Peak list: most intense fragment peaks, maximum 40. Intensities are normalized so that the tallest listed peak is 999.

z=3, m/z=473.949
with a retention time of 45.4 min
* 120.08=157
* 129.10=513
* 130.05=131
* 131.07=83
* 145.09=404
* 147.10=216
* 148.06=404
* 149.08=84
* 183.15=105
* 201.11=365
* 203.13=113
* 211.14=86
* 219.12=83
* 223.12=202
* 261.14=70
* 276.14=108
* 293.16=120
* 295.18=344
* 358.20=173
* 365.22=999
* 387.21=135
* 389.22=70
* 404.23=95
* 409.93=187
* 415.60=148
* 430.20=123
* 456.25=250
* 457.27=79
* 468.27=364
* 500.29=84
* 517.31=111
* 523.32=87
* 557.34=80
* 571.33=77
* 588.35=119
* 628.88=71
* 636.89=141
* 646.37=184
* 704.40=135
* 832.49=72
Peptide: KFQLAKFKAPLE
Confidence: 99%
Alternative assignments: n/a
Molecular formula: C69H110N16O16
Calculated mass: 1418.8286 Da
Explained intensity: 36%
Species: Homo sapiens
Observed mass: 1418.825 Da
Residues the ladder does not order: F2-Q3, K8-A9
Peaks accounted for:
- 148.06: y1
- 468.27: prec-NH3^3+
- 646.37: y11^2+
- 358.20: y3
- 120.08: imm F
- 636.89: b11^2+
- 387.21: b3-NH3
- 704.40: y6
- 130.05: y1-H2O
- 588.35: b5
- 517.31: b4
- 404.23: b3
- 523.32: b9-NH3^2+
- 500.29: b4-NH3
- 557.34: y5
- 571.33: b5-NH3
- 832.49: y7
- 261.14: y2
- 389.22: internal FQL

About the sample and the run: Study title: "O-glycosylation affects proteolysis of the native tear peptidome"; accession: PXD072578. Organism(s): Homo sapiens. Recorded for this sample: material: tear fluid; extract: endogenous peptides (10 kDa filtrate). The analysis was done without digesting the sample with a protease. Acquisition: HCD on Orbitrap Eclipse.